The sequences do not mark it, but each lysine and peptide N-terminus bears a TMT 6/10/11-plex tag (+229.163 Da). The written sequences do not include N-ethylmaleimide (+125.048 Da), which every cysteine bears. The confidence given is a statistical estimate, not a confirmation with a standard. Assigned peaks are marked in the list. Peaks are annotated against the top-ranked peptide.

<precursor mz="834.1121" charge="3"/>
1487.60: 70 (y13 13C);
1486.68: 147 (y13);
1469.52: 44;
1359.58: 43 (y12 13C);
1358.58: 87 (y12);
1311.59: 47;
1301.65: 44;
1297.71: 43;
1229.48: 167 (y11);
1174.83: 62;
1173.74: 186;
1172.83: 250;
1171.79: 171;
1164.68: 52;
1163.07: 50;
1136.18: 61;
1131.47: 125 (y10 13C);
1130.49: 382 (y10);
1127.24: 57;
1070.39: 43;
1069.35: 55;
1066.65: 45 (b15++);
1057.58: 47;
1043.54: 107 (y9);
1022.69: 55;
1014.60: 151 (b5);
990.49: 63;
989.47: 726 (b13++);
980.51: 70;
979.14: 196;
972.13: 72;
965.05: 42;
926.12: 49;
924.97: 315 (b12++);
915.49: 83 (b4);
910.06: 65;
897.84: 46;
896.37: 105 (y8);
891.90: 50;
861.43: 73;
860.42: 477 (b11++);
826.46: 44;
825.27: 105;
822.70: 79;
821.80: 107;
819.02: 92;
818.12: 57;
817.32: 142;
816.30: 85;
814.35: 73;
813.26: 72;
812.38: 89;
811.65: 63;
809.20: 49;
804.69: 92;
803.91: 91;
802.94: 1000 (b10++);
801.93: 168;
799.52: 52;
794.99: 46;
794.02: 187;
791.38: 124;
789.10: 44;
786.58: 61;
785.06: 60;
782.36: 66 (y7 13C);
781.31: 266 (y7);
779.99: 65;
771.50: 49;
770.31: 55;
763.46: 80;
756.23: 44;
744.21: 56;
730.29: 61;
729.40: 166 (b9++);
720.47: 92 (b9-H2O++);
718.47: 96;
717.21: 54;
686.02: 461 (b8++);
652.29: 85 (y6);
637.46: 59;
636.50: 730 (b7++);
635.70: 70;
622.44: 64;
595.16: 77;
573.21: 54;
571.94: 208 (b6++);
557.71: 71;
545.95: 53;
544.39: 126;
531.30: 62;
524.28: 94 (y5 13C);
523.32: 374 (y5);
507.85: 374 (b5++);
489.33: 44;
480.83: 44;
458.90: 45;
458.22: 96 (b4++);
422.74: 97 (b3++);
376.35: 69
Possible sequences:
1. KQEAVQEVSFDEEPGPPR, probability 99%
Modifications: only the fixed ones
Molecular formula: C104[13C]8H176N26[15N]2O36
Matched intensity: 57%
Cleavages seen: 12 of 17
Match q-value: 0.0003
Measured neutral mass: 2499.314 Da
Residues the ladder does not order: K1-E3, P14-G15, P16-R18

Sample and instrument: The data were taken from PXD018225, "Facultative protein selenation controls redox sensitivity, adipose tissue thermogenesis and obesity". The sample under study is from Mus musculus. Peptides were produced with trypsin as the protease. The fragmentation method was CID, and the measurements were made on LTQ Orbitrap Velos. Fragment m/z values are accurate only to about 0.5.